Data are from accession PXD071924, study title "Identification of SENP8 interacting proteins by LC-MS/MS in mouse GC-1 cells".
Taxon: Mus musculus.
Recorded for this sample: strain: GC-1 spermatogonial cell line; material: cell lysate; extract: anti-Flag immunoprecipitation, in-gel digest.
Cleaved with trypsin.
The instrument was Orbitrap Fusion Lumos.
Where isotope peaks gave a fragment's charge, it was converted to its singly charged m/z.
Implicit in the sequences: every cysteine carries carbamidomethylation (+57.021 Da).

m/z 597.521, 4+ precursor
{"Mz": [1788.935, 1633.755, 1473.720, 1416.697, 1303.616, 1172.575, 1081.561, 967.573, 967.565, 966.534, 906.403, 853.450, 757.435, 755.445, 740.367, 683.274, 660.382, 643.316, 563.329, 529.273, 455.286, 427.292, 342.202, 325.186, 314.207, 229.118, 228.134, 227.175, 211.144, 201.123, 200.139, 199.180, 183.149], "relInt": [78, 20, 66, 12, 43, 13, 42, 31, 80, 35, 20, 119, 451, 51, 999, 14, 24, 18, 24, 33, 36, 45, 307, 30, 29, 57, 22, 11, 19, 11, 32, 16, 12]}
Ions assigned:
- 1172.575: y(9)
- 1303.616: y(10)
- 1416.697: y(11)
- 1473.720: y(12)
- 1633.755: y(13)
- 683.274: b(6)
Interpretation: HPDFADACGLMNNNIEEQRR (very likely, 90%)
Chemical formula: C97H151N33O34S2; Share of listed intensity explained: 6%; Bonds covered: 6 of 19; Organism: Mus musculus; Neutral mass: 2386.055 Da; Stretches of unproven order: H1-D6, N12-R20